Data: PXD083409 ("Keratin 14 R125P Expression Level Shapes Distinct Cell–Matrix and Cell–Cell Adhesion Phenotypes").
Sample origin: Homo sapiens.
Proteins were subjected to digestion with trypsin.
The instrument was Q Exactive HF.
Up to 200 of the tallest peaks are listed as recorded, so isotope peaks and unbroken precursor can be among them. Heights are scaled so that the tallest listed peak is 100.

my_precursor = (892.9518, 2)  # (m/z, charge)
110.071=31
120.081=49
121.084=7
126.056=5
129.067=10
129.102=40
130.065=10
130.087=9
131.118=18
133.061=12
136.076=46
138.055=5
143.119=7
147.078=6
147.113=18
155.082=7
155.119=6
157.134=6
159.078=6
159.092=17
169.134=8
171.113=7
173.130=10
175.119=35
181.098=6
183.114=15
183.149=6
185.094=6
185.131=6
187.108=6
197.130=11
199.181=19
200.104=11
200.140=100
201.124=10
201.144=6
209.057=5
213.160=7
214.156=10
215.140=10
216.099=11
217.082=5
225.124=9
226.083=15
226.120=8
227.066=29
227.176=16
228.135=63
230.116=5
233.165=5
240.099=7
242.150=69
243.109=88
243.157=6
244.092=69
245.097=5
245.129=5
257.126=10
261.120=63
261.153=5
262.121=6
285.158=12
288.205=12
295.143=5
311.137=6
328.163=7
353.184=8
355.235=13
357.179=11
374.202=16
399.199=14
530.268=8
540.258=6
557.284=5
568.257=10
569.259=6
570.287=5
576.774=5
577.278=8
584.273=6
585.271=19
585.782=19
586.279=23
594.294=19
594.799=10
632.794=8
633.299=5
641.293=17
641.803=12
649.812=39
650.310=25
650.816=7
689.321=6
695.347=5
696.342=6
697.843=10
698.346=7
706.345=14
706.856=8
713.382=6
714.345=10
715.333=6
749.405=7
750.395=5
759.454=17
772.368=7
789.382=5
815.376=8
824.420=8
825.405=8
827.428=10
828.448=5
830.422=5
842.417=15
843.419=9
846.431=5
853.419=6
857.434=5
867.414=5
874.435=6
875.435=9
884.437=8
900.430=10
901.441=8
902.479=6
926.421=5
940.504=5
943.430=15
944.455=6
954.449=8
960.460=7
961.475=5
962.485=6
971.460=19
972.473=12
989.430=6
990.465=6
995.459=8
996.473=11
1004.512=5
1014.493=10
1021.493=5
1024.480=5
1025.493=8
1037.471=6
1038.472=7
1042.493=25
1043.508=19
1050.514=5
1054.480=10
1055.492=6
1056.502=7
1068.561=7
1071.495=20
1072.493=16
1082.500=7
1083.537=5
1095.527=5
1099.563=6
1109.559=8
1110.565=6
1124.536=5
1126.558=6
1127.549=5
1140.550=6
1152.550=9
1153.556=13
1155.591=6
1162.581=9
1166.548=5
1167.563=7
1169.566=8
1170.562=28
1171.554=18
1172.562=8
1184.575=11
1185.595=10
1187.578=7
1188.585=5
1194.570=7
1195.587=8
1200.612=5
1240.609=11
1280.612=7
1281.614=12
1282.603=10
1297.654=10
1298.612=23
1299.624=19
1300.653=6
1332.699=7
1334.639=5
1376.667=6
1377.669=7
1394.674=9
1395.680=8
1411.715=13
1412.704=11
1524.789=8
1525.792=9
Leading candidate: NLGNWKEEAQQLLQN, probability 99%
Modifications: none; Calculated monoisotopic mass: 1783.8853 Da; Precursor mass error: +2.1 ppm; Cleavages seen: 13 of 14; Residues whose order the peaks leave open: N1-L2
Labelled peaks:
133.061 y1+
261.120 y2+
374.202 y3+
1200.612 y10+
228.135 b2+
285.158 b3+
399.199 b4+
585.271 b5+
713.382 b6+
842.417 b7+
971.460 b8+
1042.493 b9+
1170.562 b10+
585.782 b10++
1298.612 b11+
649.812 b11++
1411.715 b12+
706.345 b12++
1524.789 b13+
243.109 y2-H2O+
244.092 y2-NH3+
357.179 y3-NH3+
827.428 y14-NH3++
568.257 b5-NH3+
696.342 b6-NH3+
824.420 b7-H2O+
825.405 b7-NH3+
954.449 b8-NH3+
1024.480 b9-H2O+
1152.550 b10-H2O+
576.774 b10-H2O++
577.278 b10-NH3++
1280.612 b11-H2O+
641.293 b11-NH3++
1394.674 b12-NH3+
697.843 b12-NH3++
200.140 a2+
557.284 a5+
884.437 precursor-NH3++
143.119 int LG-CO
171.113 int LG
199.181 int LL-CO
200.104 int AQ
214.156 int QL-CO
227.176 int LL
242.150 int QL
257.126 int QQ
328.163 int AQQ
355.235 int QLL
159.092 Imm-W
201.144 a2+ isotope
245.097 y2-NH3+ isotope
262.121 y2+ isotope
569.259 b5-NH3+ isotope
586.279 b10++ isotope
650.310 b11++ isotope
650.816 b11++ 2nd isotope
698.346 b12-NH3++ isotope
843.419 b7+ isotope
972.473 b8+ isotope
1299.624 b11+ isotope
1395.680 b12-NH3+ isotope
1525.792 b13+ isotope